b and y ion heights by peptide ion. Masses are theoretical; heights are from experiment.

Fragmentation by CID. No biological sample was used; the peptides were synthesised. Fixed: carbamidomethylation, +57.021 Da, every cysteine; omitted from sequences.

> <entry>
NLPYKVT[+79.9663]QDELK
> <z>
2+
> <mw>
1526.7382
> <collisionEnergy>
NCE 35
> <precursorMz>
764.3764
m/z                  RelativeIntensity    Annotation
228.134              1                    b2
260.197              3                    y2
325.187              1                    b3
389.239              7                    y3
488.250              2                    b4
504.266              4                    y4
520.755              2                    y8²⁺
602.286              52                   y9²⁺
616.345              2                    b5
632.325              6                    y5
650.813              86                   y10²⁺
691.324              1                    b11²⁺
707.355              11                   y11²⁺
715.414              100                  b6
813.339              4                    y6
896.428              1                    b7
912.407              4                    y7
1024.486             1                    b8
1040.502             3                    y8
1139.513             3                    b9
1203.566             5                    y9
1268.556             3                    b10
1300.618             12                   y10
1381.640             3                    b11

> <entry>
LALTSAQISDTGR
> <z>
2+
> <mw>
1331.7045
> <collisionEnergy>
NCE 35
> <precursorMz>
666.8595
m/z                  RelativeIntensity    Annotation
232.140              5                    y2
298.213              10                   b3
324.669              3                    y6²⁺
333.188              17                   y3
388.698              2                    y7²⁺
399.260              17                   b4
424.217              3                    y8²⁺
448.215              47                   y4
467.733              2                    y9²⁺
486.292              11                   b5
518.257              11                   y10²⁺
535.247              100                  y5
557.329              22                   b6
574.799              65                   y11²⁺
610.318              12                   y12²⁺
648.331              99                   y6
685.388              21                   b7
776.390              63                   y7
798.472              48                   b8
847.427              60                   y8
885.504              26                   b9
934.459              68                   y9
1000.531             17                   b10
1035.506             66                   y10
1101.579             6                    b11
1148.591             11                   y11
1158.600             6                    b12

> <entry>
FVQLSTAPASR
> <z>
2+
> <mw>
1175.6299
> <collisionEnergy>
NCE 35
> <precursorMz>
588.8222
m/z                  RelativeIntensity    Annotation
175.119              2                    y1
247.144              11                   b2
262.151              2                    y2
333.188              2                    y3
375.203              49                   b3
430.241              99                   y4
465.754              55                   y9²⁺
488.287              54                   b4
501.278              63                   y5
515.288              4                    y10²⁺
575.319              53                   b5
602.326              89                   y6
676.366              25                   b6
689.358              100                  y7
747.404              49                   b7
802.442              48                   y8
844.456              2                    b8
915.493              3                    b9
930.500              21                   y9
1002.525             3                    b10
1029.569             3                    y10

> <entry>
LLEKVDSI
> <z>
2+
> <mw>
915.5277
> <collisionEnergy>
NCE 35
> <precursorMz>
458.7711
m/z                  RelativeIntensity    Annotation
219.134              4                    y2
227.175              33                   b2
334.161              1                    y3
356.218              4                    b3
393.224              4                    b7²⁺
402.229              3                    y7²⁺
484.313              1                    b4
561.324              8                    y5
583.381              2                    b5
690.367              100                  y6
698.408              6                    b6
785.440              12                   b7
803.451              7                    y7

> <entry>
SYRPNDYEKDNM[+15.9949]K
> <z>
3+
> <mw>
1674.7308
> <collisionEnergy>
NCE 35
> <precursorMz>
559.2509
m/z                  RelativeIntensity    Annotation
326.160              8                    y5²⁺
407.204              12                   b3
408.191              23                   y3
448.698              8                    b7²⁺
472.213              77                   y7²⁺
513.220              8                    b8²⁺
523.218              23                   y4
618.299              4                    b5
634.781              62                   b10²⁺
651.313              23                   y5
691.802              8                    b11²⁺
713.325              4                    y11²⁺
733.326              100                  b6
765.320              12                   b12²⁺
780.356              15                   y6
896.390              12                   b7
1025.432             19                   b8

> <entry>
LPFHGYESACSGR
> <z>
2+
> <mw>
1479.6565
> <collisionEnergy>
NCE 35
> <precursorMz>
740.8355
m/z                  RelativeIntensity    Annotation
358.213              2                    b3
479.203              5                    y4
493.703              2                    y9²⁺
495.271              20                   b4
550.240              8                    y5
552.293              5                    b5
562.233              92                   y10²⁺
635.767              32                   y11²⁺
637.272              22                   y6
684.294              75                   y12²⁺
715.356              10                   b6
766.315              20                   y7
844.399              10                   b7
929.378              27                   y8
986.400              100                  y9
1123.458             30                   y10
1162.499             2                    b10
1270.527             15                   y11